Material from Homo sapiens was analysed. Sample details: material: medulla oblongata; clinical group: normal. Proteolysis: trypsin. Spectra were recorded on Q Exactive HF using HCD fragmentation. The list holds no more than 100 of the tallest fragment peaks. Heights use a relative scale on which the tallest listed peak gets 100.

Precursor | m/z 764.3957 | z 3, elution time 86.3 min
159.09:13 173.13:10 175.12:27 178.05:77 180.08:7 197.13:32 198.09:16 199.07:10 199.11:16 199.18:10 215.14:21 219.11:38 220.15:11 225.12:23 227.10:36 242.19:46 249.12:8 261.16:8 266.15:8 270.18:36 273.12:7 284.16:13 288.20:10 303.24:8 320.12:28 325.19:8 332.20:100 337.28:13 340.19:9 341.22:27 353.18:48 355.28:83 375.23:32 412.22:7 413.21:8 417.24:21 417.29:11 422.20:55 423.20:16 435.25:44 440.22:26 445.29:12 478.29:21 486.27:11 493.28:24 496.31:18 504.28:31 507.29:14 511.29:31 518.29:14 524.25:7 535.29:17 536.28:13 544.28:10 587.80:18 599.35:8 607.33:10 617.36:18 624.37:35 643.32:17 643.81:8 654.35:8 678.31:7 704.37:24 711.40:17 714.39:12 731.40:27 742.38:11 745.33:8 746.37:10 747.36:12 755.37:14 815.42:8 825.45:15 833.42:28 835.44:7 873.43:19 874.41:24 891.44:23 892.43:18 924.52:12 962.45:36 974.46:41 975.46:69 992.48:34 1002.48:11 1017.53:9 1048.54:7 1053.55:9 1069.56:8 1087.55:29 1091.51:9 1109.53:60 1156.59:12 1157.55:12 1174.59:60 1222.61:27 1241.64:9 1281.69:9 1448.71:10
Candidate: (cam)-IVASTLSNPELFEEWTGNVK - very low, 30%; another sequence or form - moderate, 70%
Neutral mass: 2290.165 Da
Annotation: 417.24 y4 | 518.29 y5 | 704.37 y6 | 833.42 y7 | 962.45 y8 | 1109.53 y9 | 1222.61 y10 | 1448.71 y12 | 270.18 b2 | 341.22 b3 | 1069.56 b10 | 1091.51 y9-H2O | 511.29 b5-H2O | 624.37 b6-H2O | 711.40 b7-H2O | 825.45 b8-H2O | 242.19 a2 | 273.12 int TGN | 340.19 int PEL | 412.22 int LSNP | 159.09 immonium W